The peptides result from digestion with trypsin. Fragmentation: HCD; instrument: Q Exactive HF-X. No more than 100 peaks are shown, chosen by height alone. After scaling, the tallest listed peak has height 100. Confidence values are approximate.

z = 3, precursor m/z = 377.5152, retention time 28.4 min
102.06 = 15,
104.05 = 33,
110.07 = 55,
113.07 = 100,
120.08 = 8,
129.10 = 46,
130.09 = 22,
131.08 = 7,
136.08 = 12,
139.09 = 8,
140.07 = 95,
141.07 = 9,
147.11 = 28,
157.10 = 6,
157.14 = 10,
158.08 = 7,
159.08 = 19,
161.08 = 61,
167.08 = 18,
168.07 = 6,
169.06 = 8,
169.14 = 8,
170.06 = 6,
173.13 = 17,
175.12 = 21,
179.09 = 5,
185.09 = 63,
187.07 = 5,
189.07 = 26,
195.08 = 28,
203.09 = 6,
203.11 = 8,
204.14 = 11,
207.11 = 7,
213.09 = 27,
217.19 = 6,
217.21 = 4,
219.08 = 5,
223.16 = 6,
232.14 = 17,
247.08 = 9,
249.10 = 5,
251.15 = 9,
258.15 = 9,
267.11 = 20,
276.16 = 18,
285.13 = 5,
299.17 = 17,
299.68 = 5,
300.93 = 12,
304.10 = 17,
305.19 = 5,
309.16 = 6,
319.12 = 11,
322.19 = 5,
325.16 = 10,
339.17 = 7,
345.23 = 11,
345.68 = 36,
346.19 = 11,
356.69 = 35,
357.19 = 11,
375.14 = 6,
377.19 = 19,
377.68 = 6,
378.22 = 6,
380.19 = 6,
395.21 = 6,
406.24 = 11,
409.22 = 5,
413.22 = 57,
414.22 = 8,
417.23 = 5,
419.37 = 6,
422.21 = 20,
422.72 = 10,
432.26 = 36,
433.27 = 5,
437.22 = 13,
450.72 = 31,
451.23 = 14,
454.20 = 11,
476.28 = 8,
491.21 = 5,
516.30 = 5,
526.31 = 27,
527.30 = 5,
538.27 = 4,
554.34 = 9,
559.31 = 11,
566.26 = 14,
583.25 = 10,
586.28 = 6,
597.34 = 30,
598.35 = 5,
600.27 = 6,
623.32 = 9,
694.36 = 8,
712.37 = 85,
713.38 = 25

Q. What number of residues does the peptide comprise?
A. Length: 10 residues.

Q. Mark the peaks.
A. 147.11 y1, 276.16 y2, 413.22 y3, 207.11 y3 2+, 526.31 y4, 597.34 y5, 299.17 y5 2+, 712.37 y6, 356.69 y6 2+, 422.21 y7 2+, 450.72 y8 2+, 129.10 y1-H2O, 130.09 y1-NH3, 258.15 y2-H2O, 395.21 y3-H2O, 694.36 y6-H2O, 213.09 b2-H2O, 102.06 a1, 203.11 a2, 304.10 internal GMD, 322.19 internal AIH, 375.14 internal GMDA, 380.19 internal IHE, 104.05 immonium M, 110.07 immonium H, 299.68 y5 2+ isotope, 357.19 y6 2+ isotope, 414.22 y3 isotope, 422.72 y7 2+ isotope, 451.23 y8 2+ isotope, 598.35 y5 isotope, 713.38 y6 isotope

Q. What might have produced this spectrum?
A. {"ETGMDAIHEK": "99%"}

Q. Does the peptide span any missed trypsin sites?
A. None present.

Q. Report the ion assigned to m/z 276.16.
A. At m/z 276.16: y2, corresponding to the last 2 residues (EK), charge 1+.